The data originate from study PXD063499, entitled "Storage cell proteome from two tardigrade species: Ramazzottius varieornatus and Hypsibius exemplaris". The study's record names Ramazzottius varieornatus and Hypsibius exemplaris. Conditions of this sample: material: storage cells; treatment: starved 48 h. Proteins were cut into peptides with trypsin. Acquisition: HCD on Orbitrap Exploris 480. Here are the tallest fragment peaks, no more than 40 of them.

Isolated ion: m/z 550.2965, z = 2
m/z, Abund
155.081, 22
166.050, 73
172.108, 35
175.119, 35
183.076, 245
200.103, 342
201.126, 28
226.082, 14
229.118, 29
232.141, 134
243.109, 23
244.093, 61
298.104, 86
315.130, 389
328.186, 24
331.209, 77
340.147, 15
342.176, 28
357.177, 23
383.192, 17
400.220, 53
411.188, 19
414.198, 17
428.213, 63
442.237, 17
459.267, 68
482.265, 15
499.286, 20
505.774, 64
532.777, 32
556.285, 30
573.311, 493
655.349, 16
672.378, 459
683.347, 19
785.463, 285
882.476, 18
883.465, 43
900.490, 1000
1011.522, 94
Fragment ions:
y1	175.119
y2	232.141
y3	331.209
y4	459.267
y5	573.311
y6	672.378
y7	785.463
y8	900.490
b2	200.103
b3	315.130
b4	428.213
y4-NH3	442.237
y5-NH3	556.285
y6-NH3	655.349
y8-H2O	882.476
y8-NH3	883.465
y9-NH3	1011.522
y9-H2O++	505.774
b2-NH3	183.076
b3-NH3	298.104
b4-NH3	411.188
a2	172.108
a4	400.220
int. DL	229.118
int. NQ	243.109
int. QD	244.093
int. DLV	328.186
int. VNQ	342.176
int. QDL	357.177
Top hit: AQDLVNQVGR - confident
Chemical formula: C45H78N16O16
Calculated mass: 1098.5782 Da
Precursor mass error: +0.3 ppm
Share of listed intensity explained: 94%
Bonds covered: 8 of 9
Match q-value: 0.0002
From protein: LEA8 (RvY_08658-1, A0A1D1V6M5)
Protein positions: 42-51
Species: Ramazzottius varieornatus